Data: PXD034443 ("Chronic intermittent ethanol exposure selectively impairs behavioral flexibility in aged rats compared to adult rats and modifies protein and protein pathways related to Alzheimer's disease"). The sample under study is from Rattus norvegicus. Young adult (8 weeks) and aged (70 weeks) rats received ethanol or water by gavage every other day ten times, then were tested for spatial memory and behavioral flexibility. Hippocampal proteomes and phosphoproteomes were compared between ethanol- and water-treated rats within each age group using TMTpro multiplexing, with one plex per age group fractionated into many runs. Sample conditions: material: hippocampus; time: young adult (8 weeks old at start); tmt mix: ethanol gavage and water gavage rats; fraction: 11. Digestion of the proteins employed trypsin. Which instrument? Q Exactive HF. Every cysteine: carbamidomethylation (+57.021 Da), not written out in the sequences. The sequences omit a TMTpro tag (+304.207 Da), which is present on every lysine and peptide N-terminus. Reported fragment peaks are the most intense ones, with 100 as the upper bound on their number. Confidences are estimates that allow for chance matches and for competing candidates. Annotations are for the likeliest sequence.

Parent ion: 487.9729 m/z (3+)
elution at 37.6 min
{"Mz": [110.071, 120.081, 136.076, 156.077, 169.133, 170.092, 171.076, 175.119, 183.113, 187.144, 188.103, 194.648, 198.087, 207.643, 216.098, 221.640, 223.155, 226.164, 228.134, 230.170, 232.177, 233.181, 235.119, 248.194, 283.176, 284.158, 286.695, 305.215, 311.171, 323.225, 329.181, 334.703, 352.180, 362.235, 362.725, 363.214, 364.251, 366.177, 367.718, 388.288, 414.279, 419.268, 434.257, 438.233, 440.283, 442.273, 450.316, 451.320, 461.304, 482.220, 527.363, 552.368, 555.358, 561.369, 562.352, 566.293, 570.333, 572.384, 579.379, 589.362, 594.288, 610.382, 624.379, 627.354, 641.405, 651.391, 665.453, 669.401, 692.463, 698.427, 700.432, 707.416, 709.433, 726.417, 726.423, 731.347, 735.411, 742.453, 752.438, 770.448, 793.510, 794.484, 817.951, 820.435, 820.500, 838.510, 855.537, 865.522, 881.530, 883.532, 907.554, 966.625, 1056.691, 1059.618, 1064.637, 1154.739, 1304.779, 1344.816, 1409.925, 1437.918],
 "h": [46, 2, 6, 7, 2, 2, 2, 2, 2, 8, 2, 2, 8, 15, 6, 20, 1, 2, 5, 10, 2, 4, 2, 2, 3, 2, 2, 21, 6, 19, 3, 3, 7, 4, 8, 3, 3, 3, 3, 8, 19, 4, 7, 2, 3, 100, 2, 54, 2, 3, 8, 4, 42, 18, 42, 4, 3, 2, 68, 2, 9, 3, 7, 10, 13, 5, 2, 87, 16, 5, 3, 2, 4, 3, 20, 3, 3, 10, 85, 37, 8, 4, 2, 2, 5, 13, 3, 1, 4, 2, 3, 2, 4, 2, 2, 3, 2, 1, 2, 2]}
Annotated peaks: immonium H (110.071); internal NT-CO (188.103); internal NT-H2O (198.087); internal NT (216.098); b1++ (221.640); y1++ (226.164); internal LN (228.134); cleaved tag (305.215); internal LNT-H2O (311.171); internal LNT (329.181); a1 (414.279); b1 (442.273); y1 (451.320); a2 (527.363); b2 (555.358); y2-H2O (561.369); y2-NH3 (562.352); y2 (579.379); a3 (641.405); b3-H2O (651.391); b3 (669.401); y3 (692.463); a4 (742.453); b4-H2O (752.438); b4 (770.448); y4 (793.510); a5 (855.537); b5-H2O (865.522); b5 (883.532); y5 (907.554)
Match: HLNTIQK
P(correct): 99%
Lower-ranked matches: none found
Calculated monoisotopic mass: 1460.8960 Da | Precursor error: +0.6 ppm | Explained intensity: 71% | Backbone bonds with an ion: 6 of 6 | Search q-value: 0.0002 | Residues whose order the peaks leave open: none